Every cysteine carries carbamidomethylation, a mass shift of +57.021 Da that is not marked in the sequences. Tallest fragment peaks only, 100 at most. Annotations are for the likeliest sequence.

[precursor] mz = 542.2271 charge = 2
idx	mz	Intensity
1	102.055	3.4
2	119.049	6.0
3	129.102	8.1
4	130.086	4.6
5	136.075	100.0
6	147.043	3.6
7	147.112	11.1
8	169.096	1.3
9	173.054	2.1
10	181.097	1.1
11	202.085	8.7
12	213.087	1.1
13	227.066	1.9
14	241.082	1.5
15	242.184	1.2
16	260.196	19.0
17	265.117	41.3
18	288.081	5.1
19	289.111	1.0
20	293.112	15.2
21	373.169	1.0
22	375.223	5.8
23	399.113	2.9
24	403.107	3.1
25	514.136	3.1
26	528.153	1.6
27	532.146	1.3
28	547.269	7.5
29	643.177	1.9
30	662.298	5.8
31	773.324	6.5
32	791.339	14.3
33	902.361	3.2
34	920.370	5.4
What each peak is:
y1 +K 147.11
y2 +L 260.20
y3 +D 375.22
y5 +GD 547.27
y6 +D 662.30
y7 +E 791.34
b2 +YE 293.11
y1-18 129.10
y1-17 130.09
y2-18 242.18
y7-18 773.32
a2 265.12
internal-DG 173.05
internal-DGD 288.08
internal-DGDD 403.11
E immonium 102.06
Y immonium 136.08
Peptide call: YEEDGDDLK
P(correct): 99%
Formula: C45H66N10O21; Intensity explained: 85%; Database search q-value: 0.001; Precursor neutral mass: 1082.440 Da

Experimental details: The proteins underwent trypsin digestion. For these measurements the instrument was Q Exactive. Where isotope peaks gave a fragment's charge, it was converted to its singly charged m/z.